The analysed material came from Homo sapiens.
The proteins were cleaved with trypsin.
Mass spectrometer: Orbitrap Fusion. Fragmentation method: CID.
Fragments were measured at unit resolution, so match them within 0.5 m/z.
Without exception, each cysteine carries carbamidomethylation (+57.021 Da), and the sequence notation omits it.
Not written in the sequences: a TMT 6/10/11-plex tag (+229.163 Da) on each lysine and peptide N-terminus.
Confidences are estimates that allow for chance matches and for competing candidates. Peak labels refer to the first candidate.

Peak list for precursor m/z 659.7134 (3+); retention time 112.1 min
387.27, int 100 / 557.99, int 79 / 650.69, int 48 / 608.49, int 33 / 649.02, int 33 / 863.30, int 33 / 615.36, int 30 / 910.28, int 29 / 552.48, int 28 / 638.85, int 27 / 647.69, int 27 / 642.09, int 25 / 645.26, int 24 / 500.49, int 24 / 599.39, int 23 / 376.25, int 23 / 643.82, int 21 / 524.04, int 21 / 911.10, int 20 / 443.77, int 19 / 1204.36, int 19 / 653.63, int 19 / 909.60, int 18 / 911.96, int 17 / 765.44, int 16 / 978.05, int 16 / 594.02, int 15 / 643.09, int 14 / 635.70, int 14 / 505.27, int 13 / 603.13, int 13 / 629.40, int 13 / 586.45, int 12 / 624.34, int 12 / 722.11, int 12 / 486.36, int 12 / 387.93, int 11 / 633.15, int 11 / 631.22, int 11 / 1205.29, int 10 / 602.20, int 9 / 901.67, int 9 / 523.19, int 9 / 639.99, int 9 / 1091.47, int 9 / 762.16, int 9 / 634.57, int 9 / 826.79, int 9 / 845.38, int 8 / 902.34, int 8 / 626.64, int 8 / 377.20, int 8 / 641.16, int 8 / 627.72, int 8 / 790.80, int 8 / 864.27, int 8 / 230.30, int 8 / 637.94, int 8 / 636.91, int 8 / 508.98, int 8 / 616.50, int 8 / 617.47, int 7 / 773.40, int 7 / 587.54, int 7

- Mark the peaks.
  649.02  y5
762.16  y6 +I
863.30  y7 +T
1091.47  y9 +LD
1204.36  y10 +L
603.13  y10^2
773.40  b3 +KAD
387.27  b3^2
443.77  b4^2 +L
557.99  b6^2 +LD
608.49  b7^2 +T
722.11  b9^2 +IN
765.44  b10^2 +S
845.38  b11^2 +C
901.67  b12^2 +I
599.39  b7-18^2
653.63  parent-18^3
864.27  y7 isotope
1205.29  y10 isotope

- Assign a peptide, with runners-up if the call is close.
  KADLLDTINSCIR, probability 0.99

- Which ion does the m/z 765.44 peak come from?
  Peak m/z 765.44 -> b10^2: the first 10 residues (KADLLDTINS), charge 2+.

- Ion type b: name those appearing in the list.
  b3, b4, b6, b7, b9, b10, b11 and b12.